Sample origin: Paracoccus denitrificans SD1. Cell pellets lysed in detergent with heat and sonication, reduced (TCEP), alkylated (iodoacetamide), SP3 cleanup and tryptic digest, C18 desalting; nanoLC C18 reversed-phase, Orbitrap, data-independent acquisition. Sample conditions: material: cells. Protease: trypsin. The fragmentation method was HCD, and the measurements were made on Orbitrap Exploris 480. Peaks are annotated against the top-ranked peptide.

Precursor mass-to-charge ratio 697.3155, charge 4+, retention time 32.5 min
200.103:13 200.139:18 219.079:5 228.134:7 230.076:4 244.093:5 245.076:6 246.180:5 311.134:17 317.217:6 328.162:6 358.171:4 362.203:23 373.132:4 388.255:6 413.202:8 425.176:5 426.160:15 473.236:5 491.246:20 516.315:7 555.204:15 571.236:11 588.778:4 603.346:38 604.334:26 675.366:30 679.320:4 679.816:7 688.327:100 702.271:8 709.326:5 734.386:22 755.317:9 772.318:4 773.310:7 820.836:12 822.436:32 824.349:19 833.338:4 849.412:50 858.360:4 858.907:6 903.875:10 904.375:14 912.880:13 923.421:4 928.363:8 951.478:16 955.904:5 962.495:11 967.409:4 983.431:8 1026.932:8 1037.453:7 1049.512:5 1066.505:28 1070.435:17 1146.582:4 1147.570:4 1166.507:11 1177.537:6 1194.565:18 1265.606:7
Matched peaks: 246.180: y2 +VK, 317.217: y3 +A, 388.255: y4 +A, 516.315: y5 +Q, 603.346: y6 +S, 734.386: y7 +M, 849.412: y8 +D, 962.495: y9 +L, 1146.582: y11 +PS, 858.907: y16^2, 858.360: b8, 1070.435: b10 +PD, 820.836: b15^2, 912.880: b17^2 +PS, 1026.932: b19^2 +LD, 473.236: y9-NH3^2, 679.816: y13-H2O^2, 903.875: b17-H2O^2, 904.375: b17-NH3^2, 358.171: int SQAA, 413.202: int DPSL, 571.236: int PKDDD
Best hit: AANDDDQKPDPKDDDPSLDMSQAAVK 90%
Calculated mass: 2785.2348 Da
Precursor error: -0.7 ppm
Intensity explained: 33%
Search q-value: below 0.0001
Source protein: RNA polymerase sigma factor RpoD (rpoD, A1B9E4)
Position in protein: 2-27
Species: Paracoccus denitrificans
Precursor neutral mass: 2785.233 Da